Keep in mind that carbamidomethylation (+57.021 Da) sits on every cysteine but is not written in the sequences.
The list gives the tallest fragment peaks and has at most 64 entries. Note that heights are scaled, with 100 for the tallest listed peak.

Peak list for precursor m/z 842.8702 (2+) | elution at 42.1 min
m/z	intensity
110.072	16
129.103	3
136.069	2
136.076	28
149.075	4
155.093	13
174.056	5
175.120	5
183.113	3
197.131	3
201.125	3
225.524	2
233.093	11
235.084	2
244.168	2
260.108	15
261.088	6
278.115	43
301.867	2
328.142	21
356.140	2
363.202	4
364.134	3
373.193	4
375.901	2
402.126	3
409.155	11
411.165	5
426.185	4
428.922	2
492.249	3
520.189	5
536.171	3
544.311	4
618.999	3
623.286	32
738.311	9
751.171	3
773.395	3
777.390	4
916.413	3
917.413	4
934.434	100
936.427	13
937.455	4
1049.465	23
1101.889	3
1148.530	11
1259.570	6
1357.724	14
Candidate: YNMQVDPVDMESTR
ID confidence: 99%
Alternatives: none in contention
PTMs: none; Molecular formula: C69H109N19O26S2; Calculated mass: 1683.7233 Da; Precursor mass error: +1.5 ppm; Explained intensity: 64%; Precursor neutral mass: 1683.726 Da; Order not shown by the fragments: Y1-N2, P7-V8, S12-T13
Peak assignments:
- 934.434: y8
- 278.115: b2
- 623.286: y5
- 136.076: immonium Y
- 1049.465: y9
- 260.108: b2-H2O
- 409.155: b3
- 1148.530: y10
- 738.311: y6
- 261.088: b2-NH3
- 1259.570: y11-NH3
- 520.189: b4-NH3
- 175.120: y1
- 917.413: y8-NH3
- 363.202: y3
- 492.249: y4
- 197.131: PV internal

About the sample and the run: In terms of species, the sample is from Homo sapiens. Precursors were fragmented using HCD.